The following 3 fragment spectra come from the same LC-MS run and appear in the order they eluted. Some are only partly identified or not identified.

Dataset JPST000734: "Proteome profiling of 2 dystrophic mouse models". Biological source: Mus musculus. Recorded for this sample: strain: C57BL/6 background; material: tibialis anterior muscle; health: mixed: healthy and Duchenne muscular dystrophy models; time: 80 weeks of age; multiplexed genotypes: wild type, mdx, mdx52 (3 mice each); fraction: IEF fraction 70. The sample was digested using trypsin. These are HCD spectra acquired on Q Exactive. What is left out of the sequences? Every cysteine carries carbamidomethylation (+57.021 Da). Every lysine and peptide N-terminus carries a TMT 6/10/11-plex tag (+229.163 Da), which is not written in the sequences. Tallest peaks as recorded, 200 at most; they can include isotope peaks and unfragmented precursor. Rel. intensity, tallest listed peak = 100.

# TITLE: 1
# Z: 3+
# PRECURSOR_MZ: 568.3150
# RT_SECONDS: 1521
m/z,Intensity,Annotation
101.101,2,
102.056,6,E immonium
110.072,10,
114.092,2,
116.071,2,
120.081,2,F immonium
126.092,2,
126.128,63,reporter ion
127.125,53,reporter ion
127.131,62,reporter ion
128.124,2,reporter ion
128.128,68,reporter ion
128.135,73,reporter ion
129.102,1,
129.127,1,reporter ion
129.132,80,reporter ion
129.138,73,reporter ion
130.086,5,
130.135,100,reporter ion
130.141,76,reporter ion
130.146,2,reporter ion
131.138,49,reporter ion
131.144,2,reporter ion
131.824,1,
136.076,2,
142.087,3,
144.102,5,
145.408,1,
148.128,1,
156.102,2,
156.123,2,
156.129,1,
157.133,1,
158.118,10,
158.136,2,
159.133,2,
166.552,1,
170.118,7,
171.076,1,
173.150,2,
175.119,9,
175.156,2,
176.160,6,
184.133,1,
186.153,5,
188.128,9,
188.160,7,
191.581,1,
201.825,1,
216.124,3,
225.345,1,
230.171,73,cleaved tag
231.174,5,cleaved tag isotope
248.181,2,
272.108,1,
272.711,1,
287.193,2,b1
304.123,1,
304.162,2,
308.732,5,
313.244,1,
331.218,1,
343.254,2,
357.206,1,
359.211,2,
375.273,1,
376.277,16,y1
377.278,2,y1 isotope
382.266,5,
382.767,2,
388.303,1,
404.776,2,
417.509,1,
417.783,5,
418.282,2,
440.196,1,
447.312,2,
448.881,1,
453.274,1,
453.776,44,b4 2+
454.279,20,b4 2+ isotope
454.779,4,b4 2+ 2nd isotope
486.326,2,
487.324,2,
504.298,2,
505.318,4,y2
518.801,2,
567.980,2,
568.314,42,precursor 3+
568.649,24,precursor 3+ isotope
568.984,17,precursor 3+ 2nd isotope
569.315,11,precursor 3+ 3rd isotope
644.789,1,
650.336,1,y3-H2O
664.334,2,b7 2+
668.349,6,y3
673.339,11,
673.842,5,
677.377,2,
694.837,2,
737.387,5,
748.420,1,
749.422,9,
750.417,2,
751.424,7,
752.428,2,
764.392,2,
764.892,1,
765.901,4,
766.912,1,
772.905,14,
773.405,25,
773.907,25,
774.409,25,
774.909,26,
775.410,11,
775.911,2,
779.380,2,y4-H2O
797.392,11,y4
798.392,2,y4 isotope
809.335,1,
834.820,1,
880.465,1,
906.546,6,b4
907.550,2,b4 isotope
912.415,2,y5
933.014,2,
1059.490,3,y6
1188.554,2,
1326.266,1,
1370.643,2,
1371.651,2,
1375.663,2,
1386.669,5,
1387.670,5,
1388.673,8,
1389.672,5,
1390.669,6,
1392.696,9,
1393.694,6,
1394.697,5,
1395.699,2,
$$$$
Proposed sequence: GKFDEM[Dioxidation]EK
Chance of being right: 0.90
Other candidates: none
Mods: dioxidation on M6
Calculated mass: 1701.9216 Da
Precursor error: +0.9 ppm
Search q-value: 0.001

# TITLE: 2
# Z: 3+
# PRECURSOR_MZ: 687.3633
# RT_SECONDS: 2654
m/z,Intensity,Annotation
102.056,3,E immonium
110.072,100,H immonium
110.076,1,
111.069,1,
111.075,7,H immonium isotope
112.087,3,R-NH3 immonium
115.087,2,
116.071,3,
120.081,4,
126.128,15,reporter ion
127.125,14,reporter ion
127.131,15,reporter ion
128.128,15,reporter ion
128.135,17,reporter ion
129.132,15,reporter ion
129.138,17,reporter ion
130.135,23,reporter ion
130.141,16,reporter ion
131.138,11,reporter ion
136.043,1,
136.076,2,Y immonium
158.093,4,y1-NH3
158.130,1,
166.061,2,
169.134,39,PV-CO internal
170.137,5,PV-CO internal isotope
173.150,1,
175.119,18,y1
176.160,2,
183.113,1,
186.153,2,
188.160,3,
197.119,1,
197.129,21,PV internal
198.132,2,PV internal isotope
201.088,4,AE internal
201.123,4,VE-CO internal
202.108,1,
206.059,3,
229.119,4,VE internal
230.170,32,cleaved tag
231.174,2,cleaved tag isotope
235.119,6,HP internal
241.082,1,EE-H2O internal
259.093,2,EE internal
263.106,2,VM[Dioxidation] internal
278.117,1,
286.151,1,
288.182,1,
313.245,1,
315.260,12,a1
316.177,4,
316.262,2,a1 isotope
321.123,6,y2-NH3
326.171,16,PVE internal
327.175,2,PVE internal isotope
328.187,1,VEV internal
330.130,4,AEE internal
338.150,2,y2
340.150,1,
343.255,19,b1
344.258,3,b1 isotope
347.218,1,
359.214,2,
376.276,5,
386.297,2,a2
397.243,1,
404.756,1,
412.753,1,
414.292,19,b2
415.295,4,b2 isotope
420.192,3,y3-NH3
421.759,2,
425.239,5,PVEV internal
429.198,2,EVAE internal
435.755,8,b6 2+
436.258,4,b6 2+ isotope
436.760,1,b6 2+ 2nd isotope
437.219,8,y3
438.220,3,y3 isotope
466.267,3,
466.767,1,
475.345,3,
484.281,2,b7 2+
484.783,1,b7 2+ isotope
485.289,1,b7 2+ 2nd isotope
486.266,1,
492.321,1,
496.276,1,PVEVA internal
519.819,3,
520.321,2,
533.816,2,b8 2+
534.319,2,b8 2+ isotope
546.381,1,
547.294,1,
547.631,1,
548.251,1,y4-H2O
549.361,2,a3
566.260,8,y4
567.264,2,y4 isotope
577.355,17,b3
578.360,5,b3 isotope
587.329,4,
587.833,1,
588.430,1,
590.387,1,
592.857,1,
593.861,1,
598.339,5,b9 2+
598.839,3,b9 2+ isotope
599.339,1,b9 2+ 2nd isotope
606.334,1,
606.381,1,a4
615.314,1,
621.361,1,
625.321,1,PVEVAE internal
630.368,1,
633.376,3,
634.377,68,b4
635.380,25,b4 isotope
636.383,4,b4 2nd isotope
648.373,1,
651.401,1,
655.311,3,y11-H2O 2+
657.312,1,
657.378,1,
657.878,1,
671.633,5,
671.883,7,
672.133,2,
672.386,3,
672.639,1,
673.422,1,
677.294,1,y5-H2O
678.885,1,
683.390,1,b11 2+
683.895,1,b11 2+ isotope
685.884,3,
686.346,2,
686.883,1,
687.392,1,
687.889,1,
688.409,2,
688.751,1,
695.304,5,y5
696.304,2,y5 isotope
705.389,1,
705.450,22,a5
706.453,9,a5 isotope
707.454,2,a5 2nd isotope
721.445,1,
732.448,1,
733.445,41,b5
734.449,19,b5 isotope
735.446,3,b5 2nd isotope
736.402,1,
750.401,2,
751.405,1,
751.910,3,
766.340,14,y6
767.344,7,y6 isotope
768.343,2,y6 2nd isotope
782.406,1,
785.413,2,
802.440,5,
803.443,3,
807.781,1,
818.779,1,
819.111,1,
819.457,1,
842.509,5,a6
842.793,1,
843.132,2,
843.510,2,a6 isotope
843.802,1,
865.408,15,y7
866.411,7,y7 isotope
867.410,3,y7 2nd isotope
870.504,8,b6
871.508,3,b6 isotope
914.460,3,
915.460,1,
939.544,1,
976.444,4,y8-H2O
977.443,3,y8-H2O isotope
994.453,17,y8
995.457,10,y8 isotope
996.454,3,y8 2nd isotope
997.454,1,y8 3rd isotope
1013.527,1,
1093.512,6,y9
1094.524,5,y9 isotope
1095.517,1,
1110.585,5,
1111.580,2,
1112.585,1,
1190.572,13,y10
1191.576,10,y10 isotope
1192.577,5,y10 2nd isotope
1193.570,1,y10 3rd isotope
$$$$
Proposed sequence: LAYGVHPVEVAEEVM[Dioxidation]R
Chance of being right: 0.90
Other candidates: none
Mods: dioxidation on M15
Calculated mass: 2059.0611 Da
Precursor error: +3.4 ppm
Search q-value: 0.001

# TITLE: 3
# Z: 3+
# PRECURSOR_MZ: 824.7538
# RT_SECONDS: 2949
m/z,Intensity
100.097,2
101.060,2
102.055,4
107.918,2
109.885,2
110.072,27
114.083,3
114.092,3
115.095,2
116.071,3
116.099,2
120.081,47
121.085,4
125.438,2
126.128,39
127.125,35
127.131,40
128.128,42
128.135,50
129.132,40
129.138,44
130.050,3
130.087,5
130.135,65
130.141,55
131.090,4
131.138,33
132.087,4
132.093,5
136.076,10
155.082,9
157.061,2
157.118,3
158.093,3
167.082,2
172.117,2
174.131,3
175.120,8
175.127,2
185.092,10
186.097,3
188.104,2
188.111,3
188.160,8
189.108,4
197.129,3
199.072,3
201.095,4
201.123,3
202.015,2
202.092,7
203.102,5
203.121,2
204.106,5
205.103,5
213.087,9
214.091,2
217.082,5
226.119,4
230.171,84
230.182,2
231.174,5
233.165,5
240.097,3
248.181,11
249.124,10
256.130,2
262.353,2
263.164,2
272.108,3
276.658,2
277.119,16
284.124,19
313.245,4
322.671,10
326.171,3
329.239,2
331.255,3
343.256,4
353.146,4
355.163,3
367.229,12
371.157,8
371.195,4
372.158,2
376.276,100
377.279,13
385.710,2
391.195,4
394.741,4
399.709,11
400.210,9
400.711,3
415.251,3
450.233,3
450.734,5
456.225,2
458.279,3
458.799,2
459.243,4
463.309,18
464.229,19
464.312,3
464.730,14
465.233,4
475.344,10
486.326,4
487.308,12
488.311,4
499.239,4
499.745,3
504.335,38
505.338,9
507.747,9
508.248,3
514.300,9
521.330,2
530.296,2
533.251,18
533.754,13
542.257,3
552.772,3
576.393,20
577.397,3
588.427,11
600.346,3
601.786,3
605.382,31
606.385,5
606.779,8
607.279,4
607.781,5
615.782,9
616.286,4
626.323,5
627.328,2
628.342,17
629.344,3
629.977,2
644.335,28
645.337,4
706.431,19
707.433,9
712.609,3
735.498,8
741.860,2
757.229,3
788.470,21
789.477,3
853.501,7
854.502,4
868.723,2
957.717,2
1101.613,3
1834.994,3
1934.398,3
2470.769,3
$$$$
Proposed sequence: unknown